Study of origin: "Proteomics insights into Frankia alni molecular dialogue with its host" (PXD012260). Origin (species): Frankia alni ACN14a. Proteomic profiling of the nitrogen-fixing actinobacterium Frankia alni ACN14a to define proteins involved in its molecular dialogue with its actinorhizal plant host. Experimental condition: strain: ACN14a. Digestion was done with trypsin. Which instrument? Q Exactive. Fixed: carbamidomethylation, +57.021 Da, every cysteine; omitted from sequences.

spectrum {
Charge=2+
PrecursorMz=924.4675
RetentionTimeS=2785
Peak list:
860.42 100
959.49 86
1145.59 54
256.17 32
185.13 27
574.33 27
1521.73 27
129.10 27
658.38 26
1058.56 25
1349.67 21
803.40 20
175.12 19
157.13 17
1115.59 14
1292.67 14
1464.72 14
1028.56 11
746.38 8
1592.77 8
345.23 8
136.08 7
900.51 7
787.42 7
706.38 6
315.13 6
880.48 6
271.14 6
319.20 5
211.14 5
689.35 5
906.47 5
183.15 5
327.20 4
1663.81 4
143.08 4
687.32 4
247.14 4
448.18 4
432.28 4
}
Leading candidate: AIAAGDGFSVVGGGDSAAAVR, 99%
Mods: none | Theoretical neutral mass: 1846.9173 Da | Error: +1.7 ppm | Share of listed intensity explained: 79% | Protein: Phosphoglycerate kinase (pgk, Q0RH06) | Protein's organism: Frankia alni
Interpreted peaks: 143.08 (int AA), 157.13 (a2), 175.12 (y1), 185.13 (b2), 256.17 (b3), 271.14 (int VGGG), 315.13 (int AAGD), 327.20 (b4), 345.23 (y3), 574.33 (y6), 689.35 (y7), 746.38 (y8), 803.40 (y9), 860.42 (y10), 959.49 (y11), 1058.56 (y12), 1145.59 (y13), 1292.67 (y14), 1349.67 (y15), 1464.72 (y16), 1521.73 (y17), 1592.77 (y18), 1663.81 (y19)
Likely interfering peptide: KVYSLDDKSEYGTGLSGALEPELTAK [z=3] - 319.20 (y3), 432.28 (y4), 658.38 (y6), 706.38 (b6), 787.42 (y7), 900.51 (y8), 1028.56 (y10), 1115.59 (y11)